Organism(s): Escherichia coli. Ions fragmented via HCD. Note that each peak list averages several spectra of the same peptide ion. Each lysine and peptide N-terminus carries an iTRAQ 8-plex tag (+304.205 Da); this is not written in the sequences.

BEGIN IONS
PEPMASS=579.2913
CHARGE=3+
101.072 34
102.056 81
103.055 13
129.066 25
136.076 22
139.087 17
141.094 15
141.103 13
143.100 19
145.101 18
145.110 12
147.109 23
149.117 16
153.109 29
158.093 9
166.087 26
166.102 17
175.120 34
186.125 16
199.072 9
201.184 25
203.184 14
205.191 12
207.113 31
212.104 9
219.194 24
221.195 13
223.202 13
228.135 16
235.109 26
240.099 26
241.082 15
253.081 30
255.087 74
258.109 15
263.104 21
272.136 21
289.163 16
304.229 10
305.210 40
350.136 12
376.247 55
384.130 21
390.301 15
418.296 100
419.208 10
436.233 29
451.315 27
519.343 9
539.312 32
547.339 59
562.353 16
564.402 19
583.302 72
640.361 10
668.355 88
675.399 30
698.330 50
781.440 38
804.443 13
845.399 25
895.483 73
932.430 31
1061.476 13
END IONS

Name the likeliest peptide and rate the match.
IEQESFDFFNR
How sure: near certain, 99%
Lower-ranked matches: none in contention

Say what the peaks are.
Imm-Q	101.072
Imm-E	102.056
y1-NH3	158.093
y1	175.120
y2-NH3	272.136
y2	289.163
cleaved tag	305.210
internal SFD	350.136
a1	390.301
b1	418.296
y3-NH3	419.208
y3	436.233
a2	519.343
b2	547.339
y4	583.302
b3	675.399
y5	698.330
b4	804.443
y6	845.399
y7	932.430
y8	1061.476